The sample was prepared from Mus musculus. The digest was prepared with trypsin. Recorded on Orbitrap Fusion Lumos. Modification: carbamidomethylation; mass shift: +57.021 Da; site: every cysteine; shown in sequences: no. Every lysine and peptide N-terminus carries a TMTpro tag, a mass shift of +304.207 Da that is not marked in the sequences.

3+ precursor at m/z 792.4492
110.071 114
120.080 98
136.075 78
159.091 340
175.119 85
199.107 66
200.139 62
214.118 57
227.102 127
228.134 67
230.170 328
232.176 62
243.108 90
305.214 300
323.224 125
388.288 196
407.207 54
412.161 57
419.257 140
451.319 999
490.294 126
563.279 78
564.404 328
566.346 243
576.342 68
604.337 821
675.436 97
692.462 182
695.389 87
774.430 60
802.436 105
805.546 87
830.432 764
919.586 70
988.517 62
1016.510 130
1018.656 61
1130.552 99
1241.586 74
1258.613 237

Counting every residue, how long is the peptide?
Residue count: 15.

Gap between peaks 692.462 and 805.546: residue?
The residue matching the gap of 113.084 is leucine or isoleucine (L/I), residue mass 113.084.

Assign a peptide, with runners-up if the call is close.
NANPEWNQVVNLQIK, probability 99%

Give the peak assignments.
451.32 → y1
564.40 → y2
692.46 → y3
805.55 → y4
919.59 → y5
1018.66 → y6
419.26 → b1
490.29 → b2
604.34 → b3
830.43 → b5
1016.51 → b6
1130.55 → b7
1258.61 → b8
675.44 → y3-NH3
1241.59 → b8-NH3
576.34 → a3
802.44 → a5
988.52 → a6
199.11 → internal PE-CO
200.14 → internal QV-CO
214.12 → internal VN
227.10 → internal PE
228.13 → internal QV
243.11 → internal NQ
159.09 → Imm-W
305.21 → whole tag

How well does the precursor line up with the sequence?
The theoretical value, m/z 792.4491, yields a relative error of +0.1 ppm.